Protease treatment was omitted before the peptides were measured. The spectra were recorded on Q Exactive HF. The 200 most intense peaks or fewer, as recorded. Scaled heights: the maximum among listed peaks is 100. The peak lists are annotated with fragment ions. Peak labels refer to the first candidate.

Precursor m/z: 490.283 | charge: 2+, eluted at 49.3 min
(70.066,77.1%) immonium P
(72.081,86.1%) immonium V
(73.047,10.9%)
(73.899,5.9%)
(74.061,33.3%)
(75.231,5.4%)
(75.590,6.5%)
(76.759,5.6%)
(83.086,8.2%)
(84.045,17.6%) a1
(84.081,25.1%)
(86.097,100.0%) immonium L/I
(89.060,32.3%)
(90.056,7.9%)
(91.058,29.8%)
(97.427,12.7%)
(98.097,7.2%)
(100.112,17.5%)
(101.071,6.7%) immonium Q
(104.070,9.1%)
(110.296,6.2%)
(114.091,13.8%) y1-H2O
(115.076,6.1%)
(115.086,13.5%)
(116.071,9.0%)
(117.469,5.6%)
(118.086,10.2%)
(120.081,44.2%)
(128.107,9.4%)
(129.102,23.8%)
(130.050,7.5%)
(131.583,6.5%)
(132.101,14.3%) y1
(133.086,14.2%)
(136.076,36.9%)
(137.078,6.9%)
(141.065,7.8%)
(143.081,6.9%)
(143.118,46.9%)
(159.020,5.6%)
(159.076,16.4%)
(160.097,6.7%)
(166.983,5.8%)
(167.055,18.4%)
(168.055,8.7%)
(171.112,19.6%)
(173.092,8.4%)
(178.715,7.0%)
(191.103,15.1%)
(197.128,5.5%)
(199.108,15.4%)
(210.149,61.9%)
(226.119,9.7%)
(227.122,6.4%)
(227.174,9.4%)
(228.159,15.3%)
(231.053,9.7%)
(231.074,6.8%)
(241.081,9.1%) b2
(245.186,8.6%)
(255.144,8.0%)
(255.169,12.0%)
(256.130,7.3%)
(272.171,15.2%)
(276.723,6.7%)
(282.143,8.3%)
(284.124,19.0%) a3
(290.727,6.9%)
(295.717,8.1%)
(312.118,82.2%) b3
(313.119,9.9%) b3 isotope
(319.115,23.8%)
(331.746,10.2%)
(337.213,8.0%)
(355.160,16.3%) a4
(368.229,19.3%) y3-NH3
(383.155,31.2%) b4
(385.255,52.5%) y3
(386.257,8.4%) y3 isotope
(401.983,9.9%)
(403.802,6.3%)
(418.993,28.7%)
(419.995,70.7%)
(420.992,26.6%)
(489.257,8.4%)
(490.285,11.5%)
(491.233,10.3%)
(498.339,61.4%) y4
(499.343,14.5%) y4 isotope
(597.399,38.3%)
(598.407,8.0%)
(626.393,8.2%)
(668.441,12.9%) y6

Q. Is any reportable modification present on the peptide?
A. Yes, it is modified: cyclisation to pyroglutamate on the N-terminus.

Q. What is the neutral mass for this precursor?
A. The m/z less the proton mass (1.00728), all multiplied by 2, is 978.551 Da.

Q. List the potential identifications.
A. [Gln->pyro-Glu]-QEAAVIPRL
Probability correct: 0.99

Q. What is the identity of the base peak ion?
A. The signal at m/z 86.097 is annotated immonium L/I: the immonium ion of leucine or isoleucine.

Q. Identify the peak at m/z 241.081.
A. mz=241.081; ion=b2; description=the first 2 residues (QE), charge 1+

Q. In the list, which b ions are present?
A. b2, b3 and b4.

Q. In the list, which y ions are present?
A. y1, y3, y4 and y6.